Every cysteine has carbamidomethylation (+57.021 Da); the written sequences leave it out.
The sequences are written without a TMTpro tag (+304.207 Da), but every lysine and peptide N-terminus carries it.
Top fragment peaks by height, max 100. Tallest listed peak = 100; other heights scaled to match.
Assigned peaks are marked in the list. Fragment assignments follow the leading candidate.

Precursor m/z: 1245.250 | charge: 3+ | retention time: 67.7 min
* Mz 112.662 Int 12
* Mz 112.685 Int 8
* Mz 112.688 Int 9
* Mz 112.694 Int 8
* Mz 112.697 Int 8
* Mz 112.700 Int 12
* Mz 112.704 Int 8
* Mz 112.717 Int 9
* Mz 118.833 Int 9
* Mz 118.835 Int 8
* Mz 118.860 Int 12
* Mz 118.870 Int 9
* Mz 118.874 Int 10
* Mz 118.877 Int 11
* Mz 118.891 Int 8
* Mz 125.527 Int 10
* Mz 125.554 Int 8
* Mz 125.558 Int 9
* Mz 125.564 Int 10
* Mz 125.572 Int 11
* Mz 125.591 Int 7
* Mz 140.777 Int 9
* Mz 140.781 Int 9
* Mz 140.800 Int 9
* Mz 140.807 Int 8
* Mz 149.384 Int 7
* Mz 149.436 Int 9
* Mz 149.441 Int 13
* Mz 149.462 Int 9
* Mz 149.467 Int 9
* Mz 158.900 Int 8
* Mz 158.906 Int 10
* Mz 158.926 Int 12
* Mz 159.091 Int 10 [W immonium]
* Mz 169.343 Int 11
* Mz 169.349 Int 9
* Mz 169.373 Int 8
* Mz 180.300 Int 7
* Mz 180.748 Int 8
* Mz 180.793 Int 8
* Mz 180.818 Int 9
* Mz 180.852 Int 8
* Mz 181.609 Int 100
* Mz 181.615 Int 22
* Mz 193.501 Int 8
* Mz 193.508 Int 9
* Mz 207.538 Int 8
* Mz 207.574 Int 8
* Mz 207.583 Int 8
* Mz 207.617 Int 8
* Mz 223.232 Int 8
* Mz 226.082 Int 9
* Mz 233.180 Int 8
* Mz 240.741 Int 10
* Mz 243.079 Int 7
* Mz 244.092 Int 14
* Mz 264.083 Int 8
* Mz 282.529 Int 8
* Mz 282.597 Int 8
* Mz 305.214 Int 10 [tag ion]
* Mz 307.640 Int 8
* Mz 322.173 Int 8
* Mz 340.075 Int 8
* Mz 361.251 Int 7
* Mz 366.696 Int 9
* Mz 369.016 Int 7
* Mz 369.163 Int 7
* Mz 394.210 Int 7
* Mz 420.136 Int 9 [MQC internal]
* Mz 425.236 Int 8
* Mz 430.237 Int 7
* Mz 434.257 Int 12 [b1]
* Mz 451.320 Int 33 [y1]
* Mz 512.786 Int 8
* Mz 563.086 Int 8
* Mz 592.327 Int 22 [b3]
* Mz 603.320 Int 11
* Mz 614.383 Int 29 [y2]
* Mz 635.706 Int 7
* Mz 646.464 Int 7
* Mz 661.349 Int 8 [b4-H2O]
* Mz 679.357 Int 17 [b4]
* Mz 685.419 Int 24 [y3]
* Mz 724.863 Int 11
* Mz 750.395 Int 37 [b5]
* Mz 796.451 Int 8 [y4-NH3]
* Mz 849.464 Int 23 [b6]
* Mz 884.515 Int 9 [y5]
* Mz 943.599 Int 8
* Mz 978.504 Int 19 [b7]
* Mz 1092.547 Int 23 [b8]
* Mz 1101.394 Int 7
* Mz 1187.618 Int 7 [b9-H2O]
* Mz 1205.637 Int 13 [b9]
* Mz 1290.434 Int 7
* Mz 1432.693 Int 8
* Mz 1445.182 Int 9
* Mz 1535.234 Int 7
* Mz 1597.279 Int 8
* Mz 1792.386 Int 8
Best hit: EGTSAVENLNEMQCMWFQTECAQAYK
Match probability: 0.90
Next best: none found
PTMs: only the fixed ones
Molecular formula: C147[13C]14H247N37[15N]4O52S4
Calculated monoisotopic mass: 3732.7178 Da
Matched intensity: 28%
Protein's organism: Homo sapiens
Neutral mass: 3732.728 Da

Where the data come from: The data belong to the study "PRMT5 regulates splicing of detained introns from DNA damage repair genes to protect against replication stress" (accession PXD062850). The biological source of the sample is Homo sapiens. Sample conditions: material: Merkel cell carcinoma cells. The proteins were cleaved with trypsin. The fragmentation method was HCD, and the measurements were made on Orbitrap Eclipse.